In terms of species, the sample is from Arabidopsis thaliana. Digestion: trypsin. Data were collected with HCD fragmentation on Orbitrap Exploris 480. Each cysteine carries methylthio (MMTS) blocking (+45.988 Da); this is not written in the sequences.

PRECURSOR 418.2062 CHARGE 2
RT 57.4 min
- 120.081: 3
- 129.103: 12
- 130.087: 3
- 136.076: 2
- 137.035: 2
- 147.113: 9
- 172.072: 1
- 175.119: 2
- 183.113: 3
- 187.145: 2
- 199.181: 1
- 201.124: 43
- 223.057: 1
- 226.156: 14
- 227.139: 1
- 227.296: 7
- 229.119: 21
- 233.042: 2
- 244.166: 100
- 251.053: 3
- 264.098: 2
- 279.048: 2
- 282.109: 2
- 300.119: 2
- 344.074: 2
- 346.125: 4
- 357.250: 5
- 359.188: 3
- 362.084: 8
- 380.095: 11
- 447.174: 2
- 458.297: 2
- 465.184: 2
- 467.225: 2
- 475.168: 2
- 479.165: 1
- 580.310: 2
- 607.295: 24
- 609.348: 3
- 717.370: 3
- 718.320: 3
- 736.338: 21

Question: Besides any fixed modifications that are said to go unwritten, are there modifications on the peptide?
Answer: No modifications to list.

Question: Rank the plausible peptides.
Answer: {"VECTIPK": "secure"}

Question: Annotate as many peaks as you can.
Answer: [(129.10, "y(1)-H2O"), (130.09, "y(1)-NH3"), (147.11, "y(1)"), (201.12, "a(2)"), (223.06, "int CT-CO"), (226.16, "y(2)-H2O"), (227.14, "y(2)-NH3"), (229.12, "b(2)"), (233.04, "int CT-H2O"), (244.17, "y(2)"), (251.05, "int CT"), (279.05, "int EC"), (357.25, "y(3)"), (362.08, "int ECT-H2O"), (380.10, "int ECT"), (458.30, "y(4)"), (479.17, "b(4)"), (607.30, "y(5)"), (718.32, "y(6)-H2O"), (736.34, "y(6)")]

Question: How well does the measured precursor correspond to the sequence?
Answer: The error is -0.1 ppm relative to the theoretical m/z of 418.2062.

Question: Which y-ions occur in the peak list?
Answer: y1, y2, y3, y4, y5 and y6.